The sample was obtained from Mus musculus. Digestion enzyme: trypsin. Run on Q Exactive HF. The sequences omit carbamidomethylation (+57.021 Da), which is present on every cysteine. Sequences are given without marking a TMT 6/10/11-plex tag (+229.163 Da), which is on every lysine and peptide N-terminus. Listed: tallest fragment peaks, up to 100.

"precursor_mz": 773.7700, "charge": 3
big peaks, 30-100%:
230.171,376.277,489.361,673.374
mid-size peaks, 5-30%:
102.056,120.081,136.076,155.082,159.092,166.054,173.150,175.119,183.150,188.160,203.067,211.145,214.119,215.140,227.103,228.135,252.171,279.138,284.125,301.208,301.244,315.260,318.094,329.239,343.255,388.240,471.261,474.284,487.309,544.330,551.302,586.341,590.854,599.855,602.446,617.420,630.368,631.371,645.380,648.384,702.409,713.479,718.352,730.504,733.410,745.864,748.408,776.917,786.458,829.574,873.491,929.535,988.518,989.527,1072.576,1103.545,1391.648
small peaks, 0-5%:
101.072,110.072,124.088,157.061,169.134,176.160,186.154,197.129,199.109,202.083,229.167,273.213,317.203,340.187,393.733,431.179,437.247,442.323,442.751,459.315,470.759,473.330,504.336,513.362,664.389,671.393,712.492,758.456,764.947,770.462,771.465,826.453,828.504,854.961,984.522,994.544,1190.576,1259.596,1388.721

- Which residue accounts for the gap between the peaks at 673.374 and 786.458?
  The peaks are 113.084 apart, matching leucine or isoleucine (L/I) with residue mass 113.084.

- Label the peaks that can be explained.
  376.28,y_1+
489.36,y_2+
602.45,y_3+
730.50,y_4+
829.57,y_5+
317.20,b_1+
388.24,b_2+
487.31,b_3+
544.33,b_4+
673.37,b_5+
786.46,b_6+
873.49,b_7+
988.52,b_8+
1103.55,b_9+
1190.58,b_10+
1391.65,b_12+
712.49,y_4-H2O+
713.48,y_4-NH3+
1259.60,b_11-H2O+
459.32,a_3+
645.38,a_5+
228.14,AVG internal
318.09,SDD internal
431.18,LSDD internal
101.07,imm(Q)
102.06,imm(E)
230.17,whole tag
989.53,b_8+ isotope

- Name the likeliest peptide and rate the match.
  SAVGELSDDSSNVVQLIK
ID confidence: 99%
Lower-ranked matches: none

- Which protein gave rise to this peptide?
  Integrin beta-2 (Itgb2, P11835), residues 341 to 358.

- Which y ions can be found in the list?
  y1, y2, y3, y4 and y5.

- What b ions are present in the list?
  b1, b2, b3, b4, b5, b6, b7, b8, b9, b10 and b12.